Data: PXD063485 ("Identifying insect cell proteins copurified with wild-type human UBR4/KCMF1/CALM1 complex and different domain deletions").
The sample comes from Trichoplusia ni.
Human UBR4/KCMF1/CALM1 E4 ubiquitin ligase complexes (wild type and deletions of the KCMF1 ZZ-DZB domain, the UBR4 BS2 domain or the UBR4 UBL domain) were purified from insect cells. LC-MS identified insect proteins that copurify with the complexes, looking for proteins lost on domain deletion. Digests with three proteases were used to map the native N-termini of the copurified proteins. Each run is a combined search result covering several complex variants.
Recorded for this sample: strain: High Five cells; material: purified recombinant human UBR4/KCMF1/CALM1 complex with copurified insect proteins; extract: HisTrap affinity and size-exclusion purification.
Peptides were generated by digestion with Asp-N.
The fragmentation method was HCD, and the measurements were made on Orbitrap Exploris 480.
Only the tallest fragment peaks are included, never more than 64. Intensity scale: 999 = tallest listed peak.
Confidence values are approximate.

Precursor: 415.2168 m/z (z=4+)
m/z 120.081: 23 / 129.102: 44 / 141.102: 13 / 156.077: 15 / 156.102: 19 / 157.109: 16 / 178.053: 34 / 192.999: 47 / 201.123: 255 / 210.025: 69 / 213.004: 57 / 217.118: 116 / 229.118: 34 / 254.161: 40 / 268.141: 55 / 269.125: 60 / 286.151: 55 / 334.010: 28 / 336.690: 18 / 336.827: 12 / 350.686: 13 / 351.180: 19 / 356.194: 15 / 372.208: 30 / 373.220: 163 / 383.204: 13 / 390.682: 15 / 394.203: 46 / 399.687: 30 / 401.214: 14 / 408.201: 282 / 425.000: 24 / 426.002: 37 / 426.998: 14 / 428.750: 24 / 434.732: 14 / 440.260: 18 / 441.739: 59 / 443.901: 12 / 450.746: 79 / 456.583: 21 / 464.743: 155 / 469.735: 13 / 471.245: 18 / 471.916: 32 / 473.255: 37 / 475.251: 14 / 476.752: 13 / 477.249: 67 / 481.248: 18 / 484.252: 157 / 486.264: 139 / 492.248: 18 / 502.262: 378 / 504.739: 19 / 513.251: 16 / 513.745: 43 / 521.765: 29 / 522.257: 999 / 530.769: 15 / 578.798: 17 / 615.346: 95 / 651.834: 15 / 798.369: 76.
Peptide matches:
1) DIC[+57.0215]RRNLDIERPT (0.99)
Modified residues: carbamidomethylation on C3
Theoretical neutral mass: 1656.8366 Da
Residues whose order the peaks leave open: D1-I2, C3-R5, P12-T13
Assignments: a2 (201.123); y2 (217.118); b2 (229.118); internal RP (254.161); internal ER-H2O (268.141); internal ER (286.151); b5^2 (351.180); y3-NH3 (356.194); y3 (373.220); internal ERP (383.204); b6-NH3^2 (399.687); b6^2 (408.201); b7^2 (464.743); internal LDIE (471.245); y11^3 (477.249); b11^3 (481.248); y4-H2O (484.252); y4 (502.262); b8-H2O^2 (513.251); b8-NH3^2 (513.745); b8^2 (522.257); b9^2 (578.798); y5 (615.346); b6-NH3 (798.369)